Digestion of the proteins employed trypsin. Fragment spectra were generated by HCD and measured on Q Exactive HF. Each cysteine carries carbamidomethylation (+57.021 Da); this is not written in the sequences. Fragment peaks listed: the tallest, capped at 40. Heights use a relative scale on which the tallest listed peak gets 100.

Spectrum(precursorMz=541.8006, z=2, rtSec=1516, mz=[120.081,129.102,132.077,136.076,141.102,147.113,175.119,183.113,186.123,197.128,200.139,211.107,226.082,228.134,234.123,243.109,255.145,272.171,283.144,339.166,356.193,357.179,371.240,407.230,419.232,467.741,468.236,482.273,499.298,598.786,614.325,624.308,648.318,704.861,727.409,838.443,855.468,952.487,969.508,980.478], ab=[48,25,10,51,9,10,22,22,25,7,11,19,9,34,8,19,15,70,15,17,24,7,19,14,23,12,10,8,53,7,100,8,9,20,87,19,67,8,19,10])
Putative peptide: LNQLDQVPR
Certainty: very high, 99%
Other contenders: none
Formula: C46H79N15O15 | Theoretical neutral mass: 1081.5880 Da | Share of listed intensity explained: 67% | Bond coverage: 8 of 8
Fragment ions: {"y5": 614.325, "y6": 727.409, "y2": 272.171, "y7": 855.468, "y4": 499.298, "b2": 228.134, "b3": 356.193, "y7-18(2+)": 419.232, "y1": 175.119, "y3": 371.240, "b2-17": 211.107, "y8": 969.508, "NQ internal": 243.109, "y7-17": 838.443, "b3-17": 339.166, "y2-17": 255.145, "a2": 200.139, "y4-17": 482.273, "y8-17": 952.487, "VP internal": 197.128, "QLD internal": 357.179}